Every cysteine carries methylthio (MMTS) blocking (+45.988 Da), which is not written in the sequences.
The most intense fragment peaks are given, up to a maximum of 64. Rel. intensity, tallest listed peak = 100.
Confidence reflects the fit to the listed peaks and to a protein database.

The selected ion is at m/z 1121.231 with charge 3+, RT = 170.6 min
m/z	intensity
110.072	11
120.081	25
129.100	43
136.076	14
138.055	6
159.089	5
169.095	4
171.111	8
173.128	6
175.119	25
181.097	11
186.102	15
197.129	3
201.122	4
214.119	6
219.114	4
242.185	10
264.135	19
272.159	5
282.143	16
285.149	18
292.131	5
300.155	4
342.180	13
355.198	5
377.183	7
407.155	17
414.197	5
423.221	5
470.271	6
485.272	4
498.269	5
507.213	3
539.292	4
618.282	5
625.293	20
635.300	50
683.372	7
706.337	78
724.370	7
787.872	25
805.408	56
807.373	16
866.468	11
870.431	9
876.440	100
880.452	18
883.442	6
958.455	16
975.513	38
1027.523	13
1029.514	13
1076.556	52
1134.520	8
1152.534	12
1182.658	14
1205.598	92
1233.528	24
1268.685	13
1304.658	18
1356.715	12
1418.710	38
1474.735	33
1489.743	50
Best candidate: LKPPFPADVGVFGCPTTVANVETVAVAPTICR [high, 90%]
Chemical formula: C150H241N37O42S4 | Monoisotopic mass: 3360.6743 Da | Intensity explained: 67% | Bonds covered: 15 of 31 | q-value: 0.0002 | Source protein: NADH:ubiquinone oxidoreductase core subunit V1 (NDUFV1, A0A8V0ZN13) | Taxon: Gallus gallus | Neutral mass: 3360.671 Da | Stretches of unproven order: L1-K2, P3-D8, V9-F12, G13-C14, P15-V18, P28-C31
Fragment annotation: 120.081 is Imm-F, 169.095 is internal PA, 171.111 is internal VA, 173.128 is internal TV-CO, 175.119 is y1, 201.122 is internal TV, 214.119 is internal NV, 242.185 is b2, 272.159 is internal TVA, 282.143 is internal PTT-H2O, 300.155 is internal PTT, 342.180 is internal PPF, 414.197 is internal ANVE, 618.282 is y5-NH3, 625.293 is internal PPFPAD, 635.300 is y5, 706.337 is y6, 805.408 is y7, 866.468 is b8, 876.440 is y8, 975.513 is y9, 1029.514 is b20²⁺, 1076.556 is y10, 1205.598 is y11, 1268.685 is b12, 1304.658 is y12, 1418.710 is y13, 1474.735 is b14, 1489.743 is y14

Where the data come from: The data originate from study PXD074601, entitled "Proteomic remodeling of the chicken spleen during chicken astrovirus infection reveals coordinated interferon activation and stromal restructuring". Sample origin: Gallus gallus. Sample conditions: strain: specific-pathogen-free White Leghorn; material: spleen; time: 4 days post-infection. Digestion was done with trypsin. Acquired on Q Exactive.